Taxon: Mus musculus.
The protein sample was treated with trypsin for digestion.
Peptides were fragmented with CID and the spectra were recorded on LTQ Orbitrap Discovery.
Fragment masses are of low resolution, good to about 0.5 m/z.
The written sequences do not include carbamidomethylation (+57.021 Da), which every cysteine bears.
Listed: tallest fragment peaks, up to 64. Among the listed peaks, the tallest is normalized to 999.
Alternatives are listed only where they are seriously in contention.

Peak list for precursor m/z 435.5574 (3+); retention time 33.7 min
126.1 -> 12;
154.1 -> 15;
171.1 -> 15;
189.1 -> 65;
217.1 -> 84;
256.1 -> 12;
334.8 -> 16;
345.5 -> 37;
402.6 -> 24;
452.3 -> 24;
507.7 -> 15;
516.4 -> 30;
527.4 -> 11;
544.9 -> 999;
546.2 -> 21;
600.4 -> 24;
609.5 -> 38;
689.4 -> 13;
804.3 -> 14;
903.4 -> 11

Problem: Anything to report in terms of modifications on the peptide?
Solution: No, none to report.

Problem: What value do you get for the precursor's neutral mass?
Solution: It comes to 1303.650 Da, via (m/z − 1.00728) × 3.

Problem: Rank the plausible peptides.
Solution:
- SEGQVDVEKWK	0.99

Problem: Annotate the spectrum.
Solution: 544.9: y9++ | 217.1: b2 | 189.1: a2 | 609.5: y10++ | 345.5: y5++ | 516.4: y8++ | 600.4: y10-H2O++ | 452.3: y7++ | 402.6: y6++ | 804.3: y6 | 689.4: y5